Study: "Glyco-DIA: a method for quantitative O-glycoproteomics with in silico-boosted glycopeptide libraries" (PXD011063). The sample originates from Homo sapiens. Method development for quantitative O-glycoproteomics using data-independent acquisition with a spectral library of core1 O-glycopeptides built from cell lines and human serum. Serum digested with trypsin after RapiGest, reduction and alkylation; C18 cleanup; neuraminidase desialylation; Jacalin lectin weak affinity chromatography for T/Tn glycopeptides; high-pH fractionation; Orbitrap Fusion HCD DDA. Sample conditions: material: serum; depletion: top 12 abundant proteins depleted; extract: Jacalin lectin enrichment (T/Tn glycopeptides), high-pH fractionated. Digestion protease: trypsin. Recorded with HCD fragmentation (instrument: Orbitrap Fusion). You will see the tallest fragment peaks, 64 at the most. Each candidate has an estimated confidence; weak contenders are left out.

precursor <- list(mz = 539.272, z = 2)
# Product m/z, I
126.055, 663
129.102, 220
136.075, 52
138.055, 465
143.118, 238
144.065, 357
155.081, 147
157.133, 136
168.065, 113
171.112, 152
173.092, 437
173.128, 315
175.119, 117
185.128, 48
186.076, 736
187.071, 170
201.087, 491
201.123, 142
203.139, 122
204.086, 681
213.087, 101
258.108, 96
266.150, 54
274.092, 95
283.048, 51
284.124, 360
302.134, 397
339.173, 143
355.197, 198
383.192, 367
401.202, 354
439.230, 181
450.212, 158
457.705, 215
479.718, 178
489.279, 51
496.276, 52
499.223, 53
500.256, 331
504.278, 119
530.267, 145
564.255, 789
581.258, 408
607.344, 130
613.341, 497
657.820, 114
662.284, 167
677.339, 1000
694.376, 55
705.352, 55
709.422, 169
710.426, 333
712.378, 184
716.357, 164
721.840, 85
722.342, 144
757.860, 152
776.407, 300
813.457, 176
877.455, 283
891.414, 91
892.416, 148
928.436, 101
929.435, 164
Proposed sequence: AETVLNQM(ox)R (99%)
Chemical formula: C43H76N14O16S
Intensity explained: 43%
Bond coverage: 6 of 8
Protein match: Heterogeneous nuclear ribonucleoprotein U-like protein 2 (HNRNPUL2, Q1KMD3)
Location: 486-494
Organism: Homo sapiens
Measured neutral mass: 1076.529 Da
Cleavage: one end was not made by the enzyme
Labelled peaks: y1 (175.119), y3 (450.212), y4 (564.255), y5 (677.339), y5++ (339.173), y6 (776.407), y7 (877.455), y7++ (439.230), b2 (201.087), b3 (302.134), b4 (401.202), y4-CH4SO (500.256), y5-CH4SO (613.341), y7-CH4SO (813.457), b3-H2O (284.124), b4-H2O (383.192), b5-H2O (496.276), a2 (173.092), p-H2O++ (530.267)